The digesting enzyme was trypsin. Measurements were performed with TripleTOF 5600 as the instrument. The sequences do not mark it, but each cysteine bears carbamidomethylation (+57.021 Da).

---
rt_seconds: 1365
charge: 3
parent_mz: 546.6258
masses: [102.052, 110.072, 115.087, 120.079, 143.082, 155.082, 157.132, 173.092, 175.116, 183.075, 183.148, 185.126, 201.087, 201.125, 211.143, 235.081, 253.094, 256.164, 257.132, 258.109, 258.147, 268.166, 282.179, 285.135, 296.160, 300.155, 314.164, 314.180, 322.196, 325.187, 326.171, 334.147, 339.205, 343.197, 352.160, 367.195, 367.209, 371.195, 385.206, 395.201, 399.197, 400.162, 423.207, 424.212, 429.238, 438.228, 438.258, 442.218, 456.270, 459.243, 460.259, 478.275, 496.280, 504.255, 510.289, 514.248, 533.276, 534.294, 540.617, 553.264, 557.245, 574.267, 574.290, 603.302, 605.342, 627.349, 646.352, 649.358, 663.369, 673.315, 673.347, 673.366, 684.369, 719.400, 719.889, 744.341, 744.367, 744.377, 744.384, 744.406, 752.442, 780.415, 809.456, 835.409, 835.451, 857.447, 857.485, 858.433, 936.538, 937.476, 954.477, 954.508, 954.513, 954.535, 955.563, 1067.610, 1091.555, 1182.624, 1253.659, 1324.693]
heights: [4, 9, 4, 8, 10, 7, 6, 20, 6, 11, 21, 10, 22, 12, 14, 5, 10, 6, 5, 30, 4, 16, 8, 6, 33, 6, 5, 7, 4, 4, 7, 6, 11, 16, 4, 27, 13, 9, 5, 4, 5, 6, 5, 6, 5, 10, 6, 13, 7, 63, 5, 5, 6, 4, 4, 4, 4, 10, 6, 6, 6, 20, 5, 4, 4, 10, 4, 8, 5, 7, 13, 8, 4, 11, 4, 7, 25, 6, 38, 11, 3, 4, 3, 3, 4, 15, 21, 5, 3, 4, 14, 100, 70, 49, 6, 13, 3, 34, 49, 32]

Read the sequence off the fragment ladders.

The 3+ precursor ion, m/z 546.6258, has neutral mass 1636.856 Da.

The y ladder begins at 19.018 (water plus a proton) and is read from the C-terminus:
y1 175.116: +156.098 = R
y3 459.243: +284.127 = possibly F + H
y4 574.267: +115.024 = D
y5 673.347: +99.080 = V
y6 744.377: +71.030 = A
y7 857.447: +113.070 = L/I
y8 954.513: +97.066 = P
y9 1067.610: +113.097 = L/I
y10 1182.624: +115.014 = D
y11 1253.659: +71.035 = A
y12 1324.693: +71.034 = A
MH+ minus the last y ion: 313.17 = a stretch of undetermined residues

b ions, from the N-terminus, starting at a proton (1.007):
b2 201.087: +200.080 = possibly A + E
b4 385.206: +184.119 = possibly A + L/I
b? 684.369: +299.163 = possibly L/I + W

Given the precursor mass, the b ion at 201.087 and the y ion at 1324.693 break bonds that are 113.09 apart: L/I

These steps get as far as (200.080 Da)LAADLPLAVD(284.127 Da)R, leaving the gaps open. L is written for L/I.

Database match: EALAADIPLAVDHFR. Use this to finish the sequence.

200.080 = EA (calculated 200.080)
284.127 = HF (calculated 284.127)
The peptide's calculated mass is 1636.857 Da.

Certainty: 99%
Identified fragments: 110.072 = imm H, 115.087 = int AA-CO, 120.079 = imm F, 143.082 = int AA, 173.092 = a2+, 175.116 = y1+, 183.075 = b2-H2O+, 183.148 = int IP-CO, 201.087 = b2+, 211.143 = int IP, 253.094 = int DH, 256.164 = int ALA, 258.109 = int AAD, 282.179 = int PLA, 285.135 = int HF, 296.160 = b3-H2O+, 300.155 = int ADI, 326.171 = int DIP, 352.160 = int VDH, 367.195 = b4-H2O+, 385.206 = b4+, 400.162 = int DHF, 429.238 = y7++, 438.228 = b5-H2O+, 442.218 = y3-NH3+, 459.243 = y3+, 534.294 = y9++, 540.617 = precursor-H2O+++, 553.264 = b6-H2O+, 557.245 = y4-NH3+, 574.267 = y4+, 673.347 = y5+, 684.369 = b7+, 719.400 = y13++, 744.377 = y6+, 857.447 = y7+, 937.476 = y8-NH3+, 954.513 = y8+, 1067.610 = y9+, 1182.624 = y10+, 1253.659 = y11+, 1324.693 = y12+